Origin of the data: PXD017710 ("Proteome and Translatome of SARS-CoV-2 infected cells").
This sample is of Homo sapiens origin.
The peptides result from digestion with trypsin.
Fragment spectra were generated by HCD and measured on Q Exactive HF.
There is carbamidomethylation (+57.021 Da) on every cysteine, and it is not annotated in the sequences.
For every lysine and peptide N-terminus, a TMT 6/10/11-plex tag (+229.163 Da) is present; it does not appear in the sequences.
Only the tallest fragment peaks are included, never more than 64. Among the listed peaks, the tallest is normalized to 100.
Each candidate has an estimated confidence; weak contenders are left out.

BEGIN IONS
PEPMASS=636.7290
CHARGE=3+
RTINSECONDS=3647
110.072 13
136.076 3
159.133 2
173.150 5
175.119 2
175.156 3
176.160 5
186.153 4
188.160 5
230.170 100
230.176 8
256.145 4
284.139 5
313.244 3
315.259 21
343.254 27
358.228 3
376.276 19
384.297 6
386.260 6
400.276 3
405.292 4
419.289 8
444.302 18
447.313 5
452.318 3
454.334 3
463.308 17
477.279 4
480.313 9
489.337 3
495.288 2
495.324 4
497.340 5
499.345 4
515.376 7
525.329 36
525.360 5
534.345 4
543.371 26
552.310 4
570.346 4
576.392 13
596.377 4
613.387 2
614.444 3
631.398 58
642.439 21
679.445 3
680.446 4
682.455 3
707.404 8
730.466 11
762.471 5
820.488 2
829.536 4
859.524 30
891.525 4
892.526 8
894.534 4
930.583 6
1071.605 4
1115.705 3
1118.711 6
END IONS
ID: IHKPDPWLSK, near certain
PTMs: only the fixed ones; Elemental formula: C82[13C]12H149N18[15N]3O20; Monoisotopic mass: 1907.1601 Da; Mass error: +2.6 ppm; Share of listed intensity explained: 50%; Backbone bonds with an ion: 8 of 9; Source protein: Peroxisomal bifunctional enzyme (EHHADH, Q08426); Taxon: Homo sapiens; Residues whose order the peaks leave open: P4-D5
Peaks accounted for: {"376.276": "y1 +K", "463.308": "y2 +S", "576.392": "y3 +L", "762.471": "y4 +W", "859.524": "y5 +P", "1071.605": "y7 +PD", "343.254": "b1 +I", "480.313": "b2 +H", "419.289": "b3²⁺ +K", "525.329": "b5²⁺ +PD", "315.259": "a1", "452.318": "a2", "570.346": "int. KPD", "707.404": "int. HKPD", "110.072": "Imm-H", "230.170": "whole tag"}
Apparently also in the isolation window: ITVVPSAK (2+, m/z 636.92): b2 444.302, y2 447.313, y3 534.345, b3 543.371, y4 631.398, b4 642.439, y5 730.466, y6 829.536, y7 930.583